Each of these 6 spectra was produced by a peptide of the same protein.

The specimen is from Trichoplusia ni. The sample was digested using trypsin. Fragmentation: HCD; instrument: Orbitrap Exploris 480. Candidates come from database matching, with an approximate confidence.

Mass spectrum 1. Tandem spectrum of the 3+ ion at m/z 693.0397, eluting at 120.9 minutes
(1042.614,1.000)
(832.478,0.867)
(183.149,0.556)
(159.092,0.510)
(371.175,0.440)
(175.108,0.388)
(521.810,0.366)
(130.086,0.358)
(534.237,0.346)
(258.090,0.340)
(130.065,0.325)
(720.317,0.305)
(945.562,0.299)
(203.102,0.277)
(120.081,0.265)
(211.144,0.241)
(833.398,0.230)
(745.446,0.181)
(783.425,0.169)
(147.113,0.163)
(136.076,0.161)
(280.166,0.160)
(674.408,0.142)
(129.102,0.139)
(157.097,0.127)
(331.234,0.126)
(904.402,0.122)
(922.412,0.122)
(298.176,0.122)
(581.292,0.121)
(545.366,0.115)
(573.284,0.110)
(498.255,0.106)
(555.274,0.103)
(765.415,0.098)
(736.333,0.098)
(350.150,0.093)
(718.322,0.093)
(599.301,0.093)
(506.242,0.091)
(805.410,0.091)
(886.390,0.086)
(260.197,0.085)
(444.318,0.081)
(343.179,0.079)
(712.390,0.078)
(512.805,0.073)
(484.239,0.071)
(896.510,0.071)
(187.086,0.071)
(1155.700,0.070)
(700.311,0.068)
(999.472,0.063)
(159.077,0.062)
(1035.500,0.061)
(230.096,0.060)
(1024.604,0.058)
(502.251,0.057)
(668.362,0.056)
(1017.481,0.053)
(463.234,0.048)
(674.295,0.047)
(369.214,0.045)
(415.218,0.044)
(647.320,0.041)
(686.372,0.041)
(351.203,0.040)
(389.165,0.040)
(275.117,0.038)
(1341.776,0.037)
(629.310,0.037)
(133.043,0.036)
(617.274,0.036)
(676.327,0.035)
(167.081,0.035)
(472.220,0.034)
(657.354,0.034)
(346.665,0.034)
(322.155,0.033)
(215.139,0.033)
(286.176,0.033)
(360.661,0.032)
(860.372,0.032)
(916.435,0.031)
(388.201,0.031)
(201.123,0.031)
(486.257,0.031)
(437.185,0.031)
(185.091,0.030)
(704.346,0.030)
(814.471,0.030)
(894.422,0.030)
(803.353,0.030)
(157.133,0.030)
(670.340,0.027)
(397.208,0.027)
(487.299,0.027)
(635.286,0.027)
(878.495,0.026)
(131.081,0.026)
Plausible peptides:
#1 TTPC[Carbamidomethyl]IYWLPLSAETIAIK	near certain, 99%
Interpreted peaks: [(147.113, "y1"), (260.197, "y2"), (331.234, "y3"), (444.318, "y4"), (545.366, "y5"), (674.408, "y6"), (745.446, "y7"), (832.478, "y8"), (945.562, "y9"), (1042.614, "y10"), (521.810, "y10^2+"), (1155.700, "y11"), (1341.776, "y12"), (203.102, "b2"), (736.333, "b6"), (922.412, "b7"), (1035.500, "b8"), (129.102, "y1-H2O"), (130.086, "y1-NH3"), (814.471, "y8-H2O"), (1024.604, "y10-H2O"), (512.805, "y10-H2O^2+"), (185.091, "b2-H2O"), (718.322, "b6-H2O"), (904.402, "b7-H2O"), (1017.481, "b8-H2O"), (175.108, "a2"), (894.422, "a7"), (131.081, "SA-CO internal"), (159.077, "SA internal"), (183.149, "LP-CO internal"), (201.123, "LS internal"), (211.144, "LP internal"), (215.139, "TI internal"), (230.096, "PC[Carbamidomethyl]-CO internal"), (258.090, "PC[Carbamidomethyl] internal"), (280.166, "PLS-H2O internal"), (286.176, "TIA internal"), (298.176, "PLS internal"), (322.155, "YW-CO internal"), (350.150, "YW internal"), (369.214, "PLSA internal"), (371.175, "PC[Carbamidomethyl]I internal"), (389.165, "SAET internal"), (415.218, "AETI internal"), (437.185, "C[Carbamidomethyl]IY internal"), (463.234, "IYW internal"), (472.220, "TPC[Carbamidomethyl]I internal"), (498.255, "PLSAE internal"), (534.237, "PC[Carbamidomethyl]IY internal"), (599.301, "PLSAET internal"), (720.317, "PC[Carbamidomethyl]IYW internal"), (833.398, "PC[Carbamidomethyl]IYWL internal"), (133.043, "C(cam) immonium"), (136.076, "Y immonium"), (159.092, "W immonium")]

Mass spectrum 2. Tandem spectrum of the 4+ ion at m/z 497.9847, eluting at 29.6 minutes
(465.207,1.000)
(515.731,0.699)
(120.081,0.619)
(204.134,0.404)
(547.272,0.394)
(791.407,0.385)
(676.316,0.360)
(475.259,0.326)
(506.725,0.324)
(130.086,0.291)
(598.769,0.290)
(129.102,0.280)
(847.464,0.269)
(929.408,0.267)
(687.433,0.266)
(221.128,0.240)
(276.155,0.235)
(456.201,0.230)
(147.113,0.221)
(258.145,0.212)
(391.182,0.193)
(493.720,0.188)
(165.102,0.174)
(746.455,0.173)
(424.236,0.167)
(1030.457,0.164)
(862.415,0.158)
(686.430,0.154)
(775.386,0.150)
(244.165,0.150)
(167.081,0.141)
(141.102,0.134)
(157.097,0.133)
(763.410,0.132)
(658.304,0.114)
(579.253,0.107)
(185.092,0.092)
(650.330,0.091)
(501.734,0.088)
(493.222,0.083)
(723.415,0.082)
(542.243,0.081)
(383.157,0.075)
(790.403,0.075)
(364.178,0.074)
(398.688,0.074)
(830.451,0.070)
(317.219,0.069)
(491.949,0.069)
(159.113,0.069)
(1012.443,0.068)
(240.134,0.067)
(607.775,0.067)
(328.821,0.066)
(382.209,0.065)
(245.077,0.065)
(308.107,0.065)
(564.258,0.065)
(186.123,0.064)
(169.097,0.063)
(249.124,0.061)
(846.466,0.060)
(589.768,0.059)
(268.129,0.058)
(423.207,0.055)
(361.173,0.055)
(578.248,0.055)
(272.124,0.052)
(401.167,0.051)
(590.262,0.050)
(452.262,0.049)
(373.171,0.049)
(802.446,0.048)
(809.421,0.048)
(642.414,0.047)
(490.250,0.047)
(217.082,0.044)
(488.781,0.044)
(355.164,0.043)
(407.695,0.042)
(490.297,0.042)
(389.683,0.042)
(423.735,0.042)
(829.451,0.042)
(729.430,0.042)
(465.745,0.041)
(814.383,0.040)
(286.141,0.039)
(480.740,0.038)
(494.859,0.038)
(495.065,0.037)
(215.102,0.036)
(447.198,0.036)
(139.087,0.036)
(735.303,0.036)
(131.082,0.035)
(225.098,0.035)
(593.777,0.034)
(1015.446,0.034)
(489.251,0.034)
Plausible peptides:
#1 HSRATSSSDTPSVEGVDEK	near certain, 99%
Interpreted peaks: [(147.113, "y1"), (276.155, "y2"), (391.182, "y3"), (490.250, "y4"), (547.272, "y5"), (676.316, "y6"), (775.386, "y7"), (862.415, "y8"), (225.098, "b2"), (364.178, "b7^2+"), (814.383, "b8"), (407.695, "b8^2+"), (929.408, "b9"), (465.207, "b9^2+"), (1030.457, "b10"), (515.731, "b10^2+"), (564.258, "b11^2+"), (607.775, "b12^2+"), (129.102, "y1-H2O"), (130.086, "y1-NH3"), (258.145, "y2-H2O"), (373.171, "y3-H2O"), (658.304, "y6-H2O"), (398.688, "b8-H2O^2+"), (456.201, "b9-H2O^2+"), (1012.443, "b10-H2O"), (506.725, "b10-H2O^2+"), (598.769, "b12-H2O^2+"), (157.097, "GV internal"), (167.081, "PS-H2O internal"), (185.092, "PS internal"), (215.102, "VD internal"), (217.082, "DT internal"), (245.077, "DE internal"), (268.129, "TPS-H2O internal"), (272.124, "GVD internal"), (286.141, "TPS internal"), (401.167, "SDTP internal")]

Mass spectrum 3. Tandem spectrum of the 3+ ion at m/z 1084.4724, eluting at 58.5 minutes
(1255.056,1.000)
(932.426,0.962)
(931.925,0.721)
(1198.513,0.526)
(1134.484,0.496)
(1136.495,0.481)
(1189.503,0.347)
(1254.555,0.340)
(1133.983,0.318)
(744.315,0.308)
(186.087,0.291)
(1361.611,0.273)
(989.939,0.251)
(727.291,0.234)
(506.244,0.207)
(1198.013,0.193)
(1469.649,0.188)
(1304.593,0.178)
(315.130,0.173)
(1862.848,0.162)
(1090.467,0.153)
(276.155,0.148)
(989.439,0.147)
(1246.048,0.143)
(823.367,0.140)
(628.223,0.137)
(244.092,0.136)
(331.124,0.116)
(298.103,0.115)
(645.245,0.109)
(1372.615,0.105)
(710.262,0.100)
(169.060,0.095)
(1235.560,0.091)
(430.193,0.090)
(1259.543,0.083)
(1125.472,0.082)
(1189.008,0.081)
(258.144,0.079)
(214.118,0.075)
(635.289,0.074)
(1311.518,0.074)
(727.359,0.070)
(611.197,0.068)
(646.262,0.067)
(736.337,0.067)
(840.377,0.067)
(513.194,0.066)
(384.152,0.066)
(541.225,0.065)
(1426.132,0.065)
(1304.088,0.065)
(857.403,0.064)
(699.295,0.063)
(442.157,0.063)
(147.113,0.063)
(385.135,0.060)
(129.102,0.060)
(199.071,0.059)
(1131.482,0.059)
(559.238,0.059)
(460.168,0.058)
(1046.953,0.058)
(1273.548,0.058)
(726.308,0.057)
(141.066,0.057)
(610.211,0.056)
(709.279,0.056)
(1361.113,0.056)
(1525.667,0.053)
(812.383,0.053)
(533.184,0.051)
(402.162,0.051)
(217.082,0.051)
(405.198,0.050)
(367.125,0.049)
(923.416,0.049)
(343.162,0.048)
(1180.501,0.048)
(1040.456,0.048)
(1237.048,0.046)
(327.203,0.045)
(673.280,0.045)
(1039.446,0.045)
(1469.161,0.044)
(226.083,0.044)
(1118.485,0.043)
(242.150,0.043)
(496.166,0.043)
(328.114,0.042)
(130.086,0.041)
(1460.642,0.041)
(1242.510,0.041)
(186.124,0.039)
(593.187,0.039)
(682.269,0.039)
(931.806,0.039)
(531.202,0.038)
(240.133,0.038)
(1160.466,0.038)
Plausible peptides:
#1 ANESENVIQSSDDPMQRDVPSESTETEEK	near certain, 99%
Interpreted peaks: [(147.113, "y1"), (276.155, "y2"), (405.198, "y3"), (506.244, "y4"), (635.289, "y5"), (736.337, "y6"), (823.367, "y7"), (1039.446, "y9"), (1136.495, "y10"), (1235.560, "y11"), (1862.848, "y16"), (931.925, "y16^2+"), (989.439, "y17^2+"), (1046.953, "y18^2+"), (1090.467, "y19^2+"), (1133.983, "y20^2+"), (1198.013, "y21^2+"), (1254.555, "y22^2+"), (1304.088, "y23^2+"), (1361.113, "y24^2+"), (1469.161, "y26^2+"), (186.087, "b2"), (315.130, "b3"), (402.162, "b4"), (531.202, "b5"), (645.245, "b6"), (744.315, "b7"), (857.403, "b8"), (129.102, "y1-H2O"), (130.086, "y1-NH3"), (258.144, "y2-H2O"), (1118.485, "y10-H2O"), (923.416, "y16-NH3^2+"), (1125.472, "y20-NH3^2+"), (1189.008, "y21-H2O^2+"), (1189.503, "y21-NH3^2+"), (1246.048, "y22-NH3^2+"), (1460.642, "y26-NH3^2+"), (169.060, "b2-NH3"), (298.103, "b3-NH3"), (384.152, "b4-H2O"), (385.135, "b4-NH3"), (513.194, "b5-H2O"), (628.223, "b6-NH3"), (726.308, "b7-H2O"), (727.291, "b7-NH3"), (840.377, "b8-NH3"), (186.124, "NV-CO internal"), (199.071, "ES-H2O internal"), (214.118, "NV internal"), (217.082, "ES internal"), (226.083, "NE-H2O internal"), (242.150, "IQ internal"), (244.092, "NE internal"), (327.203, "NVI internal"), (328.114, "DDP internal"), (331.124, "NES internal"), (343.162, "ENV internal"), (430.193, "SENV internal"), (460.168, "NESE internal"), (727.359, "PMQRDV internal"), (932.426, "y16^2+ 13C"), (989.939, "y17^2+ 13C"), (1040.456, "y9 13C"), (1134.484, "y20^2+ 13C"), (1198.513, "y21^2+ 13C"), (1304.593, "y23^2+ 13C")]

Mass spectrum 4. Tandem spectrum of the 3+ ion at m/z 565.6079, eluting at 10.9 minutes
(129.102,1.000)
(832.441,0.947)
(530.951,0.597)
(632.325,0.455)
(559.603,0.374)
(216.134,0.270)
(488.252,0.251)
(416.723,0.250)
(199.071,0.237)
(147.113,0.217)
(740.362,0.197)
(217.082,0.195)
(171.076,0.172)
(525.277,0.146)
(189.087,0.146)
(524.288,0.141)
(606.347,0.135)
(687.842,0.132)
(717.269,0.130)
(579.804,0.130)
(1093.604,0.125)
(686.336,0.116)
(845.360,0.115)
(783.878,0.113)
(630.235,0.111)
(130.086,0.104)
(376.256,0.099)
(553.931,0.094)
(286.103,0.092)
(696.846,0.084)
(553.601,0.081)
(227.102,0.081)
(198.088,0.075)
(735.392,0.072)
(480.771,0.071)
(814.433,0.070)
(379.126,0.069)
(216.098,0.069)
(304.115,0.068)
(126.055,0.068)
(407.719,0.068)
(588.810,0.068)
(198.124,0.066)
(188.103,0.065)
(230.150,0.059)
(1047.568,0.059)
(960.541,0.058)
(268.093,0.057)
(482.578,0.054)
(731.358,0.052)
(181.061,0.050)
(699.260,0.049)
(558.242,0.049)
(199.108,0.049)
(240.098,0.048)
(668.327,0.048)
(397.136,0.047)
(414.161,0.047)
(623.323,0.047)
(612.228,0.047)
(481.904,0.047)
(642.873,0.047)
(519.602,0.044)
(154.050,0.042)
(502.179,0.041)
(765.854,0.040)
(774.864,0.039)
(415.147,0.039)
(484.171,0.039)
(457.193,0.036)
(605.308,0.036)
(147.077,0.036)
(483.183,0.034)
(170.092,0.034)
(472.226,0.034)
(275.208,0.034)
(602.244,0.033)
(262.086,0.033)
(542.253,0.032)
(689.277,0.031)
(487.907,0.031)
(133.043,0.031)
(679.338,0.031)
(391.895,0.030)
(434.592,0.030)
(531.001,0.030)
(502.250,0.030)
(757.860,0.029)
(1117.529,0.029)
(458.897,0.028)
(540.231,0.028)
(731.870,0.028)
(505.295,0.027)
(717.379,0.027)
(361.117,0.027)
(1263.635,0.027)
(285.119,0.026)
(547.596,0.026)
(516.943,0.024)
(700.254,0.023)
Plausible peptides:
#1 QSSESESKPETETKK	near certain, 99%
Interpreted peaks: [(147.113, "y1"), (275.208, "y2"), (376.256, "y3"), (505.295, "y4"), (606.347, "y5"), (735.392, "y6"), (832.441, "y7"), (416.723, "y7^2+"), (960.541, "y8"), (480.771, "y8^2+"), (1047.568, "y9"), (524.288, "y9^2+"), (588.810, "y10^2+"), (1263.635, "y11"), (632.325, "y11^2+"), (696.846, "y12^2+"), (740.362, "y13^2+"), (783.878, "y14^2+"), (216.098, "b2"), (129.102, "y1-H2O"), (130.086, "y1-NH3"), (717.379, "y6-H2O"), (814.433, "y7-H2O"), (407.719, "y7-H2O^2+"), (579.804, "y10-H2O^2+"), (623.323, "y11-H2O^2+"), (687.842, "y12-H2O^2+"), (731.358, "y13-H2O^2+"), (198.088, "b2-H2O"), (199.071, "b2-NH3"), (285.119, "b3-H2O"), (286.103, "b3-NH3"), (414.161, "b4-H2O"), (415.147, "b4-NH3"), (502.179, "b5-NH3"), (630.235, "b6-H2O"), (717.269, "b7-H2O"), (845.360, "b8-H2O"), (765.854, "b14-H2O^2+"), (188.103, "a2"), (559.603, "prec-H2O^3+"), (189.087, "SE-CO internal"), (198.124, "SK-H2O internal"), (199.108, "PE-CO internal"), (216.134, "SK internal"), (217.082, "SE internal"), (227.102, "PE internal"), (230.150, "TK internal"), (304.115, "SSE internal"), (457.193, "PETE internal"), (558.242, "PETET internal"), (686.336, "PETETK internal")]

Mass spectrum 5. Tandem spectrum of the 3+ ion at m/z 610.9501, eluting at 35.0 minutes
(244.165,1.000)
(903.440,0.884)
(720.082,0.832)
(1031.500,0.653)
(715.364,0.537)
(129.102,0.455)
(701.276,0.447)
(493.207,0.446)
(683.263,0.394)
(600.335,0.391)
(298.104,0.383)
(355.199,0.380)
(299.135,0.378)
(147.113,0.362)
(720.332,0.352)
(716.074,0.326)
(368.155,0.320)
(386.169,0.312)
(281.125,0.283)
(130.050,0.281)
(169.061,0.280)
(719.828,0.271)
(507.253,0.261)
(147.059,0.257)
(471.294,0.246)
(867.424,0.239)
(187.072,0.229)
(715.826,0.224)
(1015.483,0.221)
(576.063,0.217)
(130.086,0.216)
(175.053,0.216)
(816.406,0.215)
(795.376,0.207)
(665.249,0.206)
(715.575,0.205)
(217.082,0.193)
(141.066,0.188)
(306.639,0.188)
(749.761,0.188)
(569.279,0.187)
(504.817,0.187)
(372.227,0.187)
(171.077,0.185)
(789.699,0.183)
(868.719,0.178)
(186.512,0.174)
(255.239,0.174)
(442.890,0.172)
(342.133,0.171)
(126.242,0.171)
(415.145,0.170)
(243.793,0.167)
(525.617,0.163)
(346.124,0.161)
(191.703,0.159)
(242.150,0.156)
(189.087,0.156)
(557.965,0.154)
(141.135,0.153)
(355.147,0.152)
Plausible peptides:
#1 EGEPSNSVQSTDEVQPK	near certain, 99%
Interpreted peaks: [(147.113, "y1"), (244.165, "y2"), (372.227, "y3"), (471.294, "y4"), (600.335, "y5"), (715.364, "y6"), (816.406, "y7"), (903.440, "y8"), (1031.500, "y9"), (187.072, "b2"), (701.276, "b7"), (129.102, "y1-H2O"), (130.086, "y1-NH3"), (355.199, "y3-NH3"), (507.253, "y9-H2O^2+"), (169.061, "b2-H2O"), (298.104, "b3-H2O"), (683.263, "b7-H2O"), (171.077, "ST-H2O internal"), (189.087, "ST internal"), (217.082, "TD internal"), (281.125, "PSN-H2O internal"), (299.135, "PSN internal"), (346.124, "TDE internal"), (386.169, "PSNS internal")]

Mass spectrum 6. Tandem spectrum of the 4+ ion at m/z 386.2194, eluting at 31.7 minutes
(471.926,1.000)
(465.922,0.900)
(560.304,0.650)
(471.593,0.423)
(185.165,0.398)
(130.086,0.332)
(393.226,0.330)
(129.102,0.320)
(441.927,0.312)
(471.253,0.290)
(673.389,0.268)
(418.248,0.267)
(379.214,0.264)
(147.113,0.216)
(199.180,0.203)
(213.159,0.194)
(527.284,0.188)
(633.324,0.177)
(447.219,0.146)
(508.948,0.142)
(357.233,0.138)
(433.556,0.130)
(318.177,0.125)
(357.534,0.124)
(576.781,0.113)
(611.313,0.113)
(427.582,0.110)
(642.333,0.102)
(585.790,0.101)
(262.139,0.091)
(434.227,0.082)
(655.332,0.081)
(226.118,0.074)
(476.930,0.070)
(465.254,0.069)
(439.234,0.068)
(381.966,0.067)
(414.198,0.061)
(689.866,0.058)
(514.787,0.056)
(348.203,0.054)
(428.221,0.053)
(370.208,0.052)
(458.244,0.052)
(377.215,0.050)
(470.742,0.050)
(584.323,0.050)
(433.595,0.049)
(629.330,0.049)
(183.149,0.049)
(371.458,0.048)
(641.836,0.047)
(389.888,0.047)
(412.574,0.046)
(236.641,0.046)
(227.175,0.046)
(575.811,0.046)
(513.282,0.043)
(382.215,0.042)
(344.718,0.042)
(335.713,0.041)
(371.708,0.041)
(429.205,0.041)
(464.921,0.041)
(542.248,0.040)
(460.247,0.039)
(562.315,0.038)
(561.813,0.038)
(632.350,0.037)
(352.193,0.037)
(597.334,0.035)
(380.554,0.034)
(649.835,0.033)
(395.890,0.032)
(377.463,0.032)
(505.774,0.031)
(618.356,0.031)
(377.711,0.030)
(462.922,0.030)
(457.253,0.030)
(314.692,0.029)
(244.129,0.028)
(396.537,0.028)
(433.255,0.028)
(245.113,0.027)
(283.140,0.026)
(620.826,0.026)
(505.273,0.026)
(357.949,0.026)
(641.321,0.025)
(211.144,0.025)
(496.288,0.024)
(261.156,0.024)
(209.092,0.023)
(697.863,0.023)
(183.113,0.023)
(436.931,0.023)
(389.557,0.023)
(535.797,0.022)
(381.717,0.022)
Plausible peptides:
#1 LLMRRDERPIDK	near certain, 99%
Interpreted peaks: [(147.113, "y1"), (262.139, "y2"), (236.641, "y4^2+"), (314.692, "y5^2+"), (379.214, "y6^2+"), (439.234, "y10^3+"), (476.930, "y11^3+"), (357.949, "y11^4+"), (227.175, "b2"), (335.713, "b5^2+"), (393.226, "b6^2+"), (535.797, "b8^2+"), (357.534, "b8^3+"), (584.323, "b9^2+"), (389.888, "b9^3+"), (427.582, "b10^3+"), (465.922, "b11^3+"), (129.102, "y1-H2O"), (130.086, "y1-NH3"), (244.129, "y2-H2O"), (245.113, "y2-NH3"), (370.208, "y6-H2O^2+"), (505.774, "y8-H2O^2+"), (649.835, "y10-NH3^2+"), (527.284, "b8-NH3^2+"), (575.811, "b9-NH3^2+"), (632.350, "b10-NH3^2+"), (689.866, "b11-NH3^2+"), (199.180, "a2"), (381.717, "prec-H2O^4+"), (381.966, "prec-NH3^4+"), (496.288, "ERPI internal"), (382.215, "prec-NH3^4+ 13C")]

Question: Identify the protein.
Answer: Venom dipeptidyl peptidase 4 (LOC113501552, A0A7E5WD01).